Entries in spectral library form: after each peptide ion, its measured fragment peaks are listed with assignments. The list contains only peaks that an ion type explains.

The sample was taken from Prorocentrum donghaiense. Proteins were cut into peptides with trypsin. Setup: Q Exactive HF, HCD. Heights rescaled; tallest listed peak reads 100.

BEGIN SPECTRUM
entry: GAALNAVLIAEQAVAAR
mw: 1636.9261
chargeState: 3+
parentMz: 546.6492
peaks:
101.071 [88] a2
102.055 [34] immonium E
129.066 [84] b2
175.118 [95] y1
200.102 [93] b3
242.150 [36] internal AVA
246.155 [26] y2
317.191 [82] y3
416.260 [89] y4
487.295 [100] y5
615.355 [52] y6
744.397 [47] y7
805.489 [35] b9-H2O
815.432 [51] y8
928.516 [39] y9
END SPECTRUM
How sure: 0.99

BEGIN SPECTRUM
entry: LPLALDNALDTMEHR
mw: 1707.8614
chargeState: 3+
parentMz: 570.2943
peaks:
104.053 [10] immonium M
110.071 [14] immonium H
157.133 [28] internal LA-CO
175.118 [53] y1
183.149 [85] a2
185.128 [25] internal LA
201.123 [14] internal LD-CO
211.143 [56] b2
229.117 [41] internal LD
230.076 [12] internal DN
282.180 [33] internal PLA
301.113 [12] internal DNA
312.177 [52] y2
395.264 [15] b4
414.197 [12] internal ALDN
441.220 [26] y3
510.290 [11] internal PLALD
572.258 [32] y4
673.308 [57] y5
737.420 [13] b7
770.323 [10] y6-H2O
788.333 [100] y6
808.452 [14] b8
901.418 [46] y7
972.449 [11] y8
1086.494 [10] y9
1201.520 [15] y10
END SPECTRUM
How sure: 0.99

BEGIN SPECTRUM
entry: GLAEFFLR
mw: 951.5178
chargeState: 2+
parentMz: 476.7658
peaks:
102.055 [3] immonium E
120.081 [18] immonium F
143.118 [100] a2
171.112 [41] b2
173.092 [14] internal AE-CO
175.118 [21] y1
201.086 [10] internal AE
242.149 [7] b3
271.175 [6] y2-NH3
288.202 [7] y2
295.142 [2] internal FF
418.245 [2] y3-NH3
435.270 [10] y3
582.341 [30] y4
693.371 [2] y5-H2O
711.380 [20] y5
782.416 [43] y6
END SPECTRUM
How sure: 0.99